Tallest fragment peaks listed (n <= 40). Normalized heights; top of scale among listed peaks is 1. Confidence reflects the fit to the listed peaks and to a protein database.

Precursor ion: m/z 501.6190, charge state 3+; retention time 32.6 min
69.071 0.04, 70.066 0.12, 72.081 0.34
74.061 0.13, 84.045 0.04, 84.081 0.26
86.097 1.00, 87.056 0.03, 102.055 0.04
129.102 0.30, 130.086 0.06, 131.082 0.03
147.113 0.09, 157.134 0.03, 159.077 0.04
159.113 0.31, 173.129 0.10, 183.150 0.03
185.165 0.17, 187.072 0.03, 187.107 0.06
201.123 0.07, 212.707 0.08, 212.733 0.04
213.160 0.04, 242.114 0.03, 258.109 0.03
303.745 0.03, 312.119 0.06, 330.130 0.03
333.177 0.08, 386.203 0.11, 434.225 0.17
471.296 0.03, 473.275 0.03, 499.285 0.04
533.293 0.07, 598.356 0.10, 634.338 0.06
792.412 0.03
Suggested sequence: VIKGEAIGTTVTGEK, 99%
PTMs: none | Chemical formula: C65H115N17O23 | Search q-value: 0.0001 | Protein match: Uridylate kinase (pyrH, A0A3F3GXV0) | Organism: Fructobacillus tropaeoli | Neutral mass: 1501.835 Da | Residues whose order the peaks leave open: V1-I2, K3-A6, G8-T9, G13-E14
Assigned peaks: {"imm. L/I": 86.097, "imm. V": 72.081, "y1-H2O": 129.102, "imm. K-NH3": 84.081, "y4": 434.225, "a2": 185.165, "y1++": 74.061, "int KGEA": 386.203, "int TV-CO": 173.129, "b6": 598.356, "y1": 147.113, "y3": 333.177, "y5": 533.293, "int TV": 201.123, "y6": 634.338, "y1-NH3": 130.086, "imm. E": 102.055, "imm. E-H2O": 84.045, "int GT": 159.077, "b2": 213.160, "int GE": 187.072, "int GEA": 258.109, "y8": 792.412, "int GT-CO": 131.082}

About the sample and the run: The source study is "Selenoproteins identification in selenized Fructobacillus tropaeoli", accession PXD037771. Sampled organism(s): Fructobacillus tropaeoli. The study examines how the lactic acid bacterium Fructobacillus tropaeoli CRL 2034 makes selenoproteins. Cells were grown with 0 or 5 ppm selenium, and their cell-free extracts were separated by size-exclusion chromatography with selenium detection by ICP-MS. The main selenium peak was then digested and analysed by shotgun proteomics. Conditions of this sample: strain: CRL 2034; material: cell-free extract; medium: MRSf; time: 24 h growth; extract: size-exclusion chromatography selenium peak fraction, trypsin digest. The proteins were cleaved with trypsin. Spectra were acquired by HCD fragmentation; the instrument was Q Exactive HF.